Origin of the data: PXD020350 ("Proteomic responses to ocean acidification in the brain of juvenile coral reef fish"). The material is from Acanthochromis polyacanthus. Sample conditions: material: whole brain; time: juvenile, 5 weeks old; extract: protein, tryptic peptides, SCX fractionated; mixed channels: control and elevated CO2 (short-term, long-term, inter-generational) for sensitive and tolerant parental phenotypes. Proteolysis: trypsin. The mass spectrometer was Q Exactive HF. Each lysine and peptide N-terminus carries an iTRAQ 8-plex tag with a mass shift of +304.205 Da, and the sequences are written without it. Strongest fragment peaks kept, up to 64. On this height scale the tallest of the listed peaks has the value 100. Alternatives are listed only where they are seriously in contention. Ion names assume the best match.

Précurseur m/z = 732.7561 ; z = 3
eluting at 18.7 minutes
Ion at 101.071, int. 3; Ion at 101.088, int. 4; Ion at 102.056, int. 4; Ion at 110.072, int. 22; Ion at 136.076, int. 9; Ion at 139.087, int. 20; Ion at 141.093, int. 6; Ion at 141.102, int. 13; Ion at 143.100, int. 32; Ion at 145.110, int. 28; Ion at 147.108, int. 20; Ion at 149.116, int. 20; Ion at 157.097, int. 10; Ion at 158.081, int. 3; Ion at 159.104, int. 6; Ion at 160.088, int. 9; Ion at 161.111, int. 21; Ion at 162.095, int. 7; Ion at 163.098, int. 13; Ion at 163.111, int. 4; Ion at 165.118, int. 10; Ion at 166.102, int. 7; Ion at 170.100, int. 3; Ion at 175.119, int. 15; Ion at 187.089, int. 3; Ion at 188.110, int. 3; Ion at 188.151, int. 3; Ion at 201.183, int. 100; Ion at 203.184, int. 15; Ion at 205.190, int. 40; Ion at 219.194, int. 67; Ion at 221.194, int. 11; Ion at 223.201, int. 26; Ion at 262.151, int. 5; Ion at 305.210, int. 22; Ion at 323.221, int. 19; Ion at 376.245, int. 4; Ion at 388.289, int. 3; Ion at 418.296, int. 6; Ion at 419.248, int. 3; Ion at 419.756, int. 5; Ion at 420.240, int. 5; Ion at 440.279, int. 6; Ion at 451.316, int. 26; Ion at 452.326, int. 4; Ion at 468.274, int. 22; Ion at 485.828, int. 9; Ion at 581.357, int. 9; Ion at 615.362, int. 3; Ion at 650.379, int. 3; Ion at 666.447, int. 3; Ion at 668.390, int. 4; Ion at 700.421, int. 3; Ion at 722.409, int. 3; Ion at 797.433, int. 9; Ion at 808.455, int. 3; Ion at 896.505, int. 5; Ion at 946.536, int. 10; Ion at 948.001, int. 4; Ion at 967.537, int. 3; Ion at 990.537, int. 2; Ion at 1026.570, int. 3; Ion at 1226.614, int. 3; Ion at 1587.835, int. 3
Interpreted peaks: 451.316 [y1 +K], 485.828 [y3++ +SK], 615.362 [y6++ +SGD], 700.421 [y8++ +VA], 808.455 [y10++ +SE], 468.274 [b1 +Y], 581.357 [b2 +L], 668.390 [b3 +S], 797.433 [b4 +E], 896.505 [b5 +V], 967.537 [b6 +A], 1226.614 [b9 +SGD], 650.379 [b3-H2O], 440.279 [a1], 102.056 [immonium E], 136.076 [immonium Y], 305.210 [intact tag]
Sequence: YLSEVASGDSKK, 0.99
Formula: C76[13C]21H162N23[15N]3O30 | Share of listed intensity explained: 18% | Bond coverage: 8 of 11 | Residues the ladder does not order: S7-D9, S10-K11